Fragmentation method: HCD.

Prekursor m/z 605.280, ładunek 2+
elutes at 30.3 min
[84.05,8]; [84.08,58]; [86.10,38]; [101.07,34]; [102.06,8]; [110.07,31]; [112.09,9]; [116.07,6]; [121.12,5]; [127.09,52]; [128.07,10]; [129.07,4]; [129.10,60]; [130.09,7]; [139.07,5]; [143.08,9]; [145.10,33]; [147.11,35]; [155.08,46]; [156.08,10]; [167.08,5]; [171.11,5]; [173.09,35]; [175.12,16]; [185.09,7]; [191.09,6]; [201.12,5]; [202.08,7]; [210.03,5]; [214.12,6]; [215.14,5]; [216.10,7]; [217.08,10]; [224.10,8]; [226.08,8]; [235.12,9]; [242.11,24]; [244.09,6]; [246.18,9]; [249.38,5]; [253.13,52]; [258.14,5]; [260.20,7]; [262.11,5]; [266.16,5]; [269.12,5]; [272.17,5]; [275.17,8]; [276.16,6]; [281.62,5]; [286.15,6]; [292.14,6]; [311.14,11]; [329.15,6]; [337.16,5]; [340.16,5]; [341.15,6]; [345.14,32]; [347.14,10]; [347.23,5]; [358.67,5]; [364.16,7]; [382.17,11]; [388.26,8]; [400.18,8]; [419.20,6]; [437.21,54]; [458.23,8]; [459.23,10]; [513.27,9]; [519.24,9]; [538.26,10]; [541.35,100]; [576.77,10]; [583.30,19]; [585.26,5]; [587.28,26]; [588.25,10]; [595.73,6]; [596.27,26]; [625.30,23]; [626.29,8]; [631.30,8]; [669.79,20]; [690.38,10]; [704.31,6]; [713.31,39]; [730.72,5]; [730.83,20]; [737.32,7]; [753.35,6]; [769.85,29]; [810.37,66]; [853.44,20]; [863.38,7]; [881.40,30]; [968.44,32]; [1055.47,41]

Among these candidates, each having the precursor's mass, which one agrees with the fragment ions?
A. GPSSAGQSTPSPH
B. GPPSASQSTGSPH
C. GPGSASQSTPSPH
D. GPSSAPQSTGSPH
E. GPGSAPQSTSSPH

Answer A: GPSSAGQSTPSPH. Matching b and y ions: 17 for A, 9 for B, 11 for C, 15 for D and 6 for E.

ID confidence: 99%
Fragment ions: 84.05 (Imm-Q-NH3), 101.07 (Imm-Q), 110.07 (Imm-H), 127.09 (a2), 155.08 (b2), 156.08 (y1), 214.12 (a3), 216.10 (SAG internal), 224.10 (b3-H2O), 235.12 (y2-H2O), 242.11 (b3), 253.13 (y2), 311.14 (b4-H2O), 329.15 (b4), 340.16 (y3), 382.17 (b5-H2O), 400.18 (b5), 419.20 (y4-H2O), 437.21 (y4), 519.24 (y11-H2O++), 538.26 (y5), 576.77 (y12++), 585.26 (b7), 596.27 (parent-H2O++), 625.30 (y6), 753.35 (y7), 810.37 (y8), 881.40 (y9), 968.44 (y10), 1055.47 (y11)